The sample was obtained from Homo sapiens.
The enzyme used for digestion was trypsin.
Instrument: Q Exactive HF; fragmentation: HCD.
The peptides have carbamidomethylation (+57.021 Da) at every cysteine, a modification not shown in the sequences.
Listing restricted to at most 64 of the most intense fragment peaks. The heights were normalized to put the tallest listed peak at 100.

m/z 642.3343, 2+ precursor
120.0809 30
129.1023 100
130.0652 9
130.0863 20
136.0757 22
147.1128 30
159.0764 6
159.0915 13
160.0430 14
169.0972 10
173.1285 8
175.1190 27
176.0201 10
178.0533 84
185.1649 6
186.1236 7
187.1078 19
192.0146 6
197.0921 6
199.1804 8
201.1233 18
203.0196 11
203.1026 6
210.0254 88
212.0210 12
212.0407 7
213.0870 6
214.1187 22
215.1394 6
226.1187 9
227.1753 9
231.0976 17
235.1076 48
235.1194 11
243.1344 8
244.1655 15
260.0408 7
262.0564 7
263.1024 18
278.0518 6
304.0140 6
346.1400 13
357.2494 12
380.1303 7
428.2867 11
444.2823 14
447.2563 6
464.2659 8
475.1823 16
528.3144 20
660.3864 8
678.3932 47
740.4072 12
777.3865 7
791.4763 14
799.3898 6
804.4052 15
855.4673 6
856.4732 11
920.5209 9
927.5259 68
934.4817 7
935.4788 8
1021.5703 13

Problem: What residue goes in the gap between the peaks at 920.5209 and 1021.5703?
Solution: The observed gap, 101.0494, agrees with the residue mass of threonine (T), 101.0477.

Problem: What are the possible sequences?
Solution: DFTELPHSPLK
Probability correct: 0.99
Other candidates: none close

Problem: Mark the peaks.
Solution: immonium F at 120.0809, y1-H2O+ at 129.1023, y1-NH3+ at 130.0863, y1+ at 147.1128, a2+ at 235.1076, b2+ at 263.1024, b3-H2O+ at 346.1400, y3+ at 357.2494, y4+ at 444.2823, b4-H2O+ at 475.1823, y6-H2O+ at 660.3864, y6+ at 678.3932, y7+ at 791.4763, y8+ at 920.5209, y9+ at 1021.5703

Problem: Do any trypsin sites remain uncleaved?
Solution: No site was missed.

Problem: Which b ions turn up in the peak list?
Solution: b2.

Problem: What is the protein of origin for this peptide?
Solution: WD repeat, SAM and U-box domain-containing protein 1 (WDSUB1, Q8N9V3), residues 41 to 51.